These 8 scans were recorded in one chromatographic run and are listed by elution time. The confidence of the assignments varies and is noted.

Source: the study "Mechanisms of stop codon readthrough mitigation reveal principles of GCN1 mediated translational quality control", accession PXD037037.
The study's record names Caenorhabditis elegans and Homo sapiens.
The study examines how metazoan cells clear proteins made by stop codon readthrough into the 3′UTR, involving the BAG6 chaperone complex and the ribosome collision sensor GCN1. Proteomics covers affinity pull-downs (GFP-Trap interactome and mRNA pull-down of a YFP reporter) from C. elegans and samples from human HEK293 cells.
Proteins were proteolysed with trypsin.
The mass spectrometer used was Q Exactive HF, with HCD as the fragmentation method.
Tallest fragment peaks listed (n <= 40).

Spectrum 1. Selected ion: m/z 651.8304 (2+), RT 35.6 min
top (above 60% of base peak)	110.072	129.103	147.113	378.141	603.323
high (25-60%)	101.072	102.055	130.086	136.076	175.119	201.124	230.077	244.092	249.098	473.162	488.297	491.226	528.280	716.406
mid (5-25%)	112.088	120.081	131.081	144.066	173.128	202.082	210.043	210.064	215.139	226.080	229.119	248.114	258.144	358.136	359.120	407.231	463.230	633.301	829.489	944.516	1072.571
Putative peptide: NDQDLIDANRK with an M+1 precursor
How sure: 99%
Lower-ranked matches: none close
Intensity explained: 51%
Backbone bonds with an ion: 7 of 10
Source protein: Autophagic-related protein 16.2 (atg-16.2, Q09406)
Labelled peaks:
101.072,imm(Q)
112.088,imm(R-NH3)
129.103,y1-H2O
130.086,y1-NH3
147.113,y1
202.082,a2
230.077,b2
358.136,b3
359.120,int. DQD
473.162,b4
488.297,y4
528.280,y9-NH3 2+
603.323,y5
716.406,y6
829.489,y7
944.516,y8
1072.571,y9

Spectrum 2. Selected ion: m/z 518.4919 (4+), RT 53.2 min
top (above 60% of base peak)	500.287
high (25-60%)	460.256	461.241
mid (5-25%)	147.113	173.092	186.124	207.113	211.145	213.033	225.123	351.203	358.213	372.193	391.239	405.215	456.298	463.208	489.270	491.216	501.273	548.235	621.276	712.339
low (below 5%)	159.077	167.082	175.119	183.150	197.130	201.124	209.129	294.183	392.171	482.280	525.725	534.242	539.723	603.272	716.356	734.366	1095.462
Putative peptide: TGVHHYN[Deamidated]GNNIELGTAC[Carbamidomethyl]GR
How sure: 85%
Lower-ranked matches: none close
Intensity explained: 16%
Backbone bonds with an ion: 8 of 18
Source protein: Large ribosomal subunit protein eL30 (rpl-30, Q9XWS4)
Labelled peaks:
159.077,b2
175.119,y1
392.171,y3
463.208,y4
491.216,b9 2+
539.723,b10-NH3 2+
548.235,b10 2+
603.272,y6-H2O
621.276,y6
716.356,y7-H2O
734.366,y7
1095.462,b10

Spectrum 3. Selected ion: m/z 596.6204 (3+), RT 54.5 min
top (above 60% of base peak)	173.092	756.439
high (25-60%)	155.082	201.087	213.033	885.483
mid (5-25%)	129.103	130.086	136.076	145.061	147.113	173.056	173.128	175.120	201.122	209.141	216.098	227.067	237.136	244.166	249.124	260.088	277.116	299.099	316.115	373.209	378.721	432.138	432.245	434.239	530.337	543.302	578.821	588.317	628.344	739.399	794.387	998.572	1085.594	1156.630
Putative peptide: AEN[Deamidated]GSGDASLEPENLRK
How sure: 98%
Lower-ranked matches: none close
Intensity explained: 68%
Backbone bonds with an ion: 9 of 16
Source protein: Heterogeneous nuclear ribonucleoprotein A1 (hrpa-1, Q22037)
Labelled peaks:
129.103,y1-H2O
130.086,y1-NH3
145.061,int. GS
147.113,y1
173.056,int. N[Deamidated]G
173.092,a2
173.128,int. SL-CO
201.087,b2
201.122,int. SL
260.088,int. N[Deamidated]GS
316.115,b3
378.721,y6 2+
434.239,y7-H2O 2+
530.337,y4
543.302,y9 2+
578.821,y10 2+
756.439,y6
794.387,y15 2+
885.483,y7
998.572,y8
1085.594,y9
1156.630,y10

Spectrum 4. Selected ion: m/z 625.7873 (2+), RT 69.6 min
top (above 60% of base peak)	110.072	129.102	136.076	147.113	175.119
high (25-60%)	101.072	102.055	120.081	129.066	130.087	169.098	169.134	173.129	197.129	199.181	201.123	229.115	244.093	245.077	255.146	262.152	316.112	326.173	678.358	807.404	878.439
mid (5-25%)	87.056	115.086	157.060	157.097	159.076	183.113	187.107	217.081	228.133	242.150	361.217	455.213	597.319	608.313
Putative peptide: GADEAEW[Dioxidation]VVSR
How sure: 90%
Lower-ranked matches: none close
Intensity explained: 31%
Backbone bonds with an ion: 8 of 10
Labelled peaks:
101.072,a2
102.055,imm(E)
129.066,b2
175.119,y1
244.093,b3
262.152,y2
316.112,int. ADE
361.217,y3
678.358,y5
807.404,y6
878.439,y7

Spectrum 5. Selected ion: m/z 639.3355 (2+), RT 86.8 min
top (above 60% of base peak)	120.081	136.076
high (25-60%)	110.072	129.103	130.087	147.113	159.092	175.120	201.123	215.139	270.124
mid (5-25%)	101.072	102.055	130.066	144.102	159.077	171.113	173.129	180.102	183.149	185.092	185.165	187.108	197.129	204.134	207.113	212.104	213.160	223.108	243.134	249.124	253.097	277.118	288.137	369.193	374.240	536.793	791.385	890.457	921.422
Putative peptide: WTVVSGGTDGIGK with an M+1 precursor
How sure: 99%
Lower-ranked matches: none close
Intensity explained: 34%
Backbone bonds with an ion: 6 of 12
Source protein: Uncharacterized oxidoreductase dhs-5 (dhs-5, Q10130)
Labelled peaks:
129.103,y1-H2O
130.087,y1-NH3
147.113,y1
159.092,imm(W)
187.108,y2-NH3
204.134,y2
270.124,b2-H2O
288.137,b2
369.193,b3-H2O
374.240,y4
791.385,y9
890.457,y10

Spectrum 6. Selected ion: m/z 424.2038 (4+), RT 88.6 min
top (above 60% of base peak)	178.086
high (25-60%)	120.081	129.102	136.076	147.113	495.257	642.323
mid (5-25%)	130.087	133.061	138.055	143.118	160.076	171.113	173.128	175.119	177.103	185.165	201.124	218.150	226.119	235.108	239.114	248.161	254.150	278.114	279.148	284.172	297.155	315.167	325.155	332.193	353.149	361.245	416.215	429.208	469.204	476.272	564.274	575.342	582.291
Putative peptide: unidentified

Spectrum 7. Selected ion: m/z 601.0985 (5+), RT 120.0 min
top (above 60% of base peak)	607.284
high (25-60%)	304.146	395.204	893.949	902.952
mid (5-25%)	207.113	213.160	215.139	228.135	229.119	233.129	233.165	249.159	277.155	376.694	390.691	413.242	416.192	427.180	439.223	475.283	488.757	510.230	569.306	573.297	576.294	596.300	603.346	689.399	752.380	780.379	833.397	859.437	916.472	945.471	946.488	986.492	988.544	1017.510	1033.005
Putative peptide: STLHHGFPVVDRIEESPYESLPDYGR with an M+1 precursor
How sure: 90%
Lower-ranked matches: none close
Intensity explained: 63%
Backbone bonds with an ion: 9 of 25
Source protein: Chloride channel protein (clh-6, G5EC75)
Labelled peaks:
215.139,int. TL
304.146,y5 2+
390.691,b7 2+
395.204,y3
488.757,b9 2+
510.230,y4
573.297,b15 3+
576.294,b5
607.284,y5
752.380,a7
780.379,b7
859.437,b15 2+
893.949,b16-H2O 2+
902.952,b16 2+
1033.005,b18 2+

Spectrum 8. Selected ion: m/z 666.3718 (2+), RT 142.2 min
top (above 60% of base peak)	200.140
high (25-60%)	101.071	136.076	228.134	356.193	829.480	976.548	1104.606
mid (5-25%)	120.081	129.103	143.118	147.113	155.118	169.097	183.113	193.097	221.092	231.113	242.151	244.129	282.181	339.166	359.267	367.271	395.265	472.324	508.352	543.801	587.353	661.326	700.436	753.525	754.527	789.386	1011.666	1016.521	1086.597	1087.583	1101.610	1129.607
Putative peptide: NLQFEIDRLIA
How sure: 99%
Lower-ranked matches: none close
Intensity explained: 66%
Backbone bonds with an ion: 8 of 10
Source protein: Paramyosin (unc-15, P10567)
Peptide ends: one end was not made by the enzyme
Labelled peaks:
101.071,imm(Q)
120.081,imm(F)
200.140,a2
228.134,b2
242.151,int. LQ
339.166,b3-NH3
356.193,b3
472.324,y4
543.801,y9-H2O 2+
587.353,y5
700.436,y6
829.480,y7
976.548,y8
1016.521,b8
1086.597,y9-H2O
1087.583,y9-NH3
1101.610,a9
1104.606,y9
1129.607,b9